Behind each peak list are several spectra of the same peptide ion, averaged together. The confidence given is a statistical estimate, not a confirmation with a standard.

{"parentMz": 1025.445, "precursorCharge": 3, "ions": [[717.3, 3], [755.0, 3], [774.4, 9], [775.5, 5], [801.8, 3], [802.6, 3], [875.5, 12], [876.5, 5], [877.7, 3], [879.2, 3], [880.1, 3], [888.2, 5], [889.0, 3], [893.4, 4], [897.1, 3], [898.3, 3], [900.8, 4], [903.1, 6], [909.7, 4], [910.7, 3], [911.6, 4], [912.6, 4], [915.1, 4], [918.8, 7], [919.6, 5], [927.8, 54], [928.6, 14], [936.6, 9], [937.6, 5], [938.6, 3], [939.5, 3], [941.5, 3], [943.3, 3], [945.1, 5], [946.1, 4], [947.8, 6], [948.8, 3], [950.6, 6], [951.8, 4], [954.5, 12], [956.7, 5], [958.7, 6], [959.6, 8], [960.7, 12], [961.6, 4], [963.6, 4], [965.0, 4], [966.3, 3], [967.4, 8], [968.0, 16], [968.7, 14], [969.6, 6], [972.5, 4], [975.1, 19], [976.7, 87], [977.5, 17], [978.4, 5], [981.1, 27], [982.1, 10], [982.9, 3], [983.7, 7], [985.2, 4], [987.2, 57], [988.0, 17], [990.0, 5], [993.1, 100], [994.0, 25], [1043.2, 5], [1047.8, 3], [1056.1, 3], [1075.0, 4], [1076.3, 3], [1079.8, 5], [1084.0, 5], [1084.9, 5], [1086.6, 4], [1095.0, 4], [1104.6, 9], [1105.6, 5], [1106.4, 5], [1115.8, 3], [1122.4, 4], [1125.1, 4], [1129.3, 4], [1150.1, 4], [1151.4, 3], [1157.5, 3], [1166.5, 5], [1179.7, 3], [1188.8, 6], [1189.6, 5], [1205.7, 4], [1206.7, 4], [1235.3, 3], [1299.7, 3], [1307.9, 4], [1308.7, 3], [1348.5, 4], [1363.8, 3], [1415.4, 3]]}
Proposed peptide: EAS[Phospho]TTEGATKGASTTAGS[Phospho]TTGATTGANAVQSK
Confidence: doubtful
Also possible: EAST[Phospho]TEGATKGASTTAGS[Phospho]TTGATTGANAVQSK - doubtful; EAS[Phospho]TTEGATKGASTTAGST[Phospho]TGATTGANAVQSK - doubtful; EAS[Phospho]TTEGATKGASTT[Phospho]AGSTTGATTGANAVQSK - doubtful
What each peak is under the best match:
774.4: y8
775.5: y8 iso1
875.5: y9
876.5: y9 iso1
993.1: p-H3PO4(3+)
1104.6: y12
1105.6: y12 iso1
1205.7: y13

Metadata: The sample was prepared from Plasmodium falciparum. The fragments were produced by CID. MS2 resolution: low (0.5 m/z tolerance).